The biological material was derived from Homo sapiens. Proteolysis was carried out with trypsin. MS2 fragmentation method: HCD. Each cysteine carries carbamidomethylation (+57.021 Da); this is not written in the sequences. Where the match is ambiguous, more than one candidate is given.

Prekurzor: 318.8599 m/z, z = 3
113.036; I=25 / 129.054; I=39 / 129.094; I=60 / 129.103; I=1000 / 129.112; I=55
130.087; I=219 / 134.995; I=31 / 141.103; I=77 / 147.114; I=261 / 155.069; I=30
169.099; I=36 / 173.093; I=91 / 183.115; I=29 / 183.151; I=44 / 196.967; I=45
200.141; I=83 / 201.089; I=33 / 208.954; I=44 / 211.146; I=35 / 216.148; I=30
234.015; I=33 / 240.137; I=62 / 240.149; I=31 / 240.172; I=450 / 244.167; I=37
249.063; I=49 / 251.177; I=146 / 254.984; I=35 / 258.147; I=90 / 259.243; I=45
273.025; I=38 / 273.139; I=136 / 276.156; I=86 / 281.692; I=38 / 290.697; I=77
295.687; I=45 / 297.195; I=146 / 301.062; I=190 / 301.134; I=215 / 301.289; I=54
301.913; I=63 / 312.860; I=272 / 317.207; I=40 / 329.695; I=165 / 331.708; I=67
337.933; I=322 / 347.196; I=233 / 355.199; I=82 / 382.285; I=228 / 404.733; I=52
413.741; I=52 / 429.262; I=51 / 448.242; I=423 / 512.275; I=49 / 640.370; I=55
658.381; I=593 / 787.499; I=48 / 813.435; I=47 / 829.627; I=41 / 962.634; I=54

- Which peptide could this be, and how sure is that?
  PAKPLTAEK
Chance of being right: 0.99

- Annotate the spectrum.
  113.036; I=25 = n/a / 129.054; I=39 = n/a / 129.094; I=60 = n/a / 129.103; I=1000 = y1-18 / 129.112; I=55 = n/a
130.087; I=219 = y1-17 / 134.995; I=31 = n/a / 141.103; I=77 = a2 / 147.114; I=261 = y1 / 155.069; I=30 = n/a
169.099; I=36 = b2 / 173.093; I=91 = n/a / 183.115; I=29 = n/a / 183.151; I=44 = n/a / 196.967; I=45 = n/a
200.141; I=83 = n/a / 201.089; I=33 = n/a / 208.954; I=44 = n/a / 211.146; I=35 = n/a / 216.148; I=30 = n/a
234.015; I=33 = n/a / 240.137; I=62 = n/a / 240.149; I=31 = n/a / 240.172; I=450 = n/a / 244.167; I=37 = n/a
249.063; I=49 = n/a / 251.177; I=146 = n/a / 254.984; I=35 = n/a / 258.147; I=90 = y2-18 / 259.243; I=45 = n/a
273.025; I=38 = n/a / 273.139; I=136 = n/a / 276.156; I=86 = y2 / 281.692; I=38 = n/a / 290.697; I=77 = n/a
295.687; I=45 = b6-18^2 / 297.195; I=146 = b3 / 301.062; I=190 = n/a / 301.134; I=215 = n/a / 301.289; I=54 = n/a
301.913; I=63 = n/a / 312.860; I=272 = p-18^3 / 317.207; I=40 = n/a / 329.695; I=165 = y6^2 / 331.708; I=67 = n/a
337.933; I=322 = n/a / 347.196; I=233 = y3 / 355.199; I=82 = n/a / 382.285; I=228 = n/a / 404.733; I=52 = b8^2
413.741; I=52 = n/a / 429.262; I=51 = y8^2 / 448.242; I=423 = y4 / 512.275; I=49 = internal PLTAE / 640.370; I=55 = y6-18
658.381; I=593 = y6 / 787.499; I=48 = n/a / 813.435; I=47 = n/a / 829.627; I=41 = n/a / 962.634; I=54 = n/a